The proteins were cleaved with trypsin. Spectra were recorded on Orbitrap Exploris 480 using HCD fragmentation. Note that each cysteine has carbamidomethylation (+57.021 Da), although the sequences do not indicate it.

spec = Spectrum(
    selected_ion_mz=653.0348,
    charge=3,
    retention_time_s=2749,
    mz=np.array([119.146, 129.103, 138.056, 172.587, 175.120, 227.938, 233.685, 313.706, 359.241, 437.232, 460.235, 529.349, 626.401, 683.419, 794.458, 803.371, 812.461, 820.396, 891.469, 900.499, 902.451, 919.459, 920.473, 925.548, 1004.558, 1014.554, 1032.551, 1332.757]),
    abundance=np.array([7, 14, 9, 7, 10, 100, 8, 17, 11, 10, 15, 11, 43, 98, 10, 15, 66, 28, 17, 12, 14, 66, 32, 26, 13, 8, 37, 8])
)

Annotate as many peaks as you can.
mz,ion
683.419,y7
812.461,y8
919.459,b8
626.401,y6
1032.551,b9
820.396,b7
925.548,y9
313.706,y6++
891.469,a8
803.371,b7-NH3
460.235,b8++
902.451,b8-NH3
1004.558,a9
359.241,y3
529.349,y5
794.458,y8-H2O
175.120,y1

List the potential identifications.
QISRDYGVLLEGPGIALR [99%]

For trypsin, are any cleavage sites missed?
Count: 1. Location: after R4.

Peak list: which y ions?
y1, y3, y5, y6, y7, y8 and y9.

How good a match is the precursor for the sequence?
Compared with the calculated m/z (653.0337), the error amounts to +1.7 ppm.

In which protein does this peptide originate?
Thioredoxin-dependent peroxide reductase, mitochondrial (Prdx3, A0AAX6NX32, Heterocephalus glaber), residues 168 to 185; it is shared, with other genes numbering 1.